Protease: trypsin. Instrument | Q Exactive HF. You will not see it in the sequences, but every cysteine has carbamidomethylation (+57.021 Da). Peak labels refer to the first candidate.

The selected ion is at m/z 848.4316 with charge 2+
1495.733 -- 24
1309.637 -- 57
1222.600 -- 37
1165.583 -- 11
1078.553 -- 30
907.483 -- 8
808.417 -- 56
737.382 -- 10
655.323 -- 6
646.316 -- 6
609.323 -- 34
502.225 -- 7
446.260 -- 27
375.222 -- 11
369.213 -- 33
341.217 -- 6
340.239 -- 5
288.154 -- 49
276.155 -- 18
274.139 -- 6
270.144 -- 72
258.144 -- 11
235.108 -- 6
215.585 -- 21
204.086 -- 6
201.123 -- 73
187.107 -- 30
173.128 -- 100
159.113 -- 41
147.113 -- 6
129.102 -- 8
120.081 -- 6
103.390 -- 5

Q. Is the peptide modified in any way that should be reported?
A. No, there is none to report.

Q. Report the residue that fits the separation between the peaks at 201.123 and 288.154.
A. The peaks are 87.031 apart, matching serine (S) with residue mass 87.032.

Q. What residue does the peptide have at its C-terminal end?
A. That is lysine (K).

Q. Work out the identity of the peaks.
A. y1 +K 147.113; y2 +E 276.155; y3 +V 375.222; y4 +A 446.260; y5 +Y 609.323; y6 +Q 737.382; y7 +A 808.417; y8 +V 907.483; y10 +GN 1078.553; y11 +S 1165.583; y12 +G 1222.600; y13 +S 1309.637; y13^2 655.323; y15 +SV 1495.733; b2 +TV 201.123; b3 +S 288.154; y1-H2O 129.102; y2-H2O 258.144; y13-H2O^2 646.316; b3-H2O 270.144; b4-H2O 369.213; a2 173.128; internal VS-CO 159.113; internal VS 187.107; internal YA 235.108; internal SVS 274.139

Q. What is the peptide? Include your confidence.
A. TVSVSGSGNVAQYAVEK [high, 99%]

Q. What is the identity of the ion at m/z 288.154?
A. What appears at m/z 288.154 is b3, namely the first 3 residues (TVS), charge 1+.

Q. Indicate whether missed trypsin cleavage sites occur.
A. It has none.

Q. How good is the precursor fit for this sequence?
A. Since the calculated m/z is 848.4310, the error works out to +0.7 ppm.